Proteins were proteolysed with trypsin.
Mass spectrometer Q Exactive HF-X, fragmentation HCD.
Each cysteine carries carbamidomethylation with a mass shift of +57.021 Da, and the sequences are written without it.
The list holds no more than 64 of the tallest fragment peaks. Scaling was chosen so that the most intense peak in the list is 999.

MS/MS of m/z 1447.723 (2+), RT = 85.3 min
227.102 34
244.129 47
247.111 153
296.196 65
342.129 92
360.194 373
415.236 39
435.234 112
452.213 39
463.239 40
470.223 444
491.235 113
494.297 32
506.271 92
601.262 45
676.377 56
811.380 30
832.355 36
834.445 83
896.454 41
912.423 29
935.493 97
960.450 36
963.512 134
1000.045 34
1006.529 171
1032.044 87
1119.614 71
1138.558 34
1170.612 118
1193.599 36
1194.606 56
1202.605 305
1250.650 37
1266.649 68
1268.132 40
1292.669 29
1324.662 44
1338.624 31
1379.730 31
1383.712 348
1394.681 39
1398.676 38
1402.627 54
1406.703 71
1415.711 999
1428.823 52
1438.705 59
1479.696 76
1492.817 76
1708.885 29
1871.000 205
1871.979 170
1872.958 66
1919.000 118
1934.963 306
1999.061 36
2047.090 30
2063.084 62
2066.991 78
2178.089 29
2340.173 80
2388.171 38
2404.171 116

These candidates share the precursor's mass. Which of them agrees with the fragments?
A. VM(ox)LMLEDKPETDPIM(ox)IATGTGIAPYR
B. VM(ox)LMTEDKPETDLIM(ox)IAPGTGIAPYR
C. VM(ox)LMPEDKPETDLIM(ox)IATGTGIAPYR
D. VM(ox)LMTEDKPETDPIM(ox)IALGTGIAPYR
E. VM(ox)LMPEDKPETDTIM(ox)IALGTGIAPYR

C, namely VM(ox)LMPEDKPETDLIM(ox)IATGTGIAPYR. In terms of matched b and y ions, the counts are 18 for A, 12 for B, 23 for C, 12 for D and 21 for E.

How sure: 99%
Ion assignments: 435.234: y3, 506.271: y4, 676.377: y6, 834.445: y8, 935.493: y9, 1006.529: y10, 1119.614: y11, 1266.649: y12, 1379.730: y13, 1492.817: y14, 1708.885: y16, 2063.084: y19, 1032.044: y19++, 2178.089: y20, 1202.605: y22++, 1268.132: y23++, 1324.662: y24++, 247.111: b2, 360.194: b3, 491.235: b4, 832.355: b7, 960.450: b8, 1402.627: b12, 1428.823: y14-CH4SO, 1000.045: y19-CH4SO++, 1170.612: y22-CH4SO++, 1193.599: y22-H2O++, 1292.669: y24-CH4SO++, 296.196: b3-CH4SO, 896.454: b8-CH4SO, 1338.624: b12-CH4SO, 463.239: a4, 1415.711: precursor-CH4SO++, 1438.705: precursor-H2O++, 227.102: int. PE, 244.129: int. DK, 342.129: int. PED, 470.223: int. PEDK